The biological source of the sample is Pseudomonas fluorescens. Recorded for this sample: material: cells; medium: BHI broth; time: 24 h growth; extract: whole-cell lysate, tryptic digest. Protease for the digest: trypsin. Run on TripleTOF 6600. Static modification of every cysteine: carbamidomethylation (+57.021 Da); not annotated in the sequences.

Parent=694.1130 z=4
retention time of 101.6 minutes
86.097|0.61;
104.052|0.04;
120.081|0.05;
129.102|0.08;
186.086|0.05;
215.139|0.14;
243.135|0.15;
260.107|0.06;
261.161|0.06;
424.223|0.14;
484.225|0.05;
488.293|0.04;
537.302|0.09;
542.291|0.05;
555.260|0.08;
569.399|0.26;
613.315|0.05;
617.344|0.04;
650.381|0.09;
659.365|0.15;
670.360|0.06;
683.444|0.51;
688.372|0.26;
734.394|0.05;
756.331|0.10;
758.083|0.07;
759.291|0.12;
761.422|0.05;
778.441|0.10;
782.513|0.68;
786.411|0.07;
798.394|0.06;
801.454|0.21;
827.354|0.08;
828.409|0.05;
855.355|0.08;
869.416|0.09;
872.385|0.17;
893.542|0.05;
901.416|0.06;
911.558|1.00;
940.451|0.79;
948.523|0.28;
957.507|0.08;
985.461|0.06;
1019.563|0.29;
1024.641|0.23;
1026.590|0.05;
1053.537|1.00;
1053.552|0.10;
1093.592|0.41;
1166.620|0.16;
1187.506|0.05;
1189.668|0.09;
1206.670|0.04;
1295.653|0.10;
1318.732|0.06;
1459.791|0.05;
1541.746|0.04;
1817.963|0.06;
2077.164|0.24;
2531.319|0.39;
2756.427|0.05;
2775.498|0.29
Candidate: EIMQAEAAAKAEAAAGAGLAFLAENAKR
P(correct): 90%
Lower-ranked matches: nothing close
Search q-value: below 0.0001
Measured neutral mass: 2772.423 Da
Interpreted peaks:
ion	m/z
imm L/I	86.097
imm M	104.052
imm F	120.081
a2	215.139
b2	243.135
b4-H2O	484.225
y4	488.293
b5-H2O	555.260
y5	617.344
y13²⁺	659.365
y6-H2O	670.360
y6	688.372
y23³⁺	734.394
b7-NH3	756.331
y24³⁺	758.083
y7	801.454
b8-NH3	827.354
b19-NH3²⁺	869.416
y8	948.523
y9	1019.563
y11	1189.668
y15	1459.791
y26	2531.319
Likely interfering peptide: NATDNAGDLISDLQLIYNK (3+), giving b2 186.086, y4 537.302, b8 759.291, y6 778.441, b10 985.461, y9 1093.592, y10 1206.670, b15 1541.746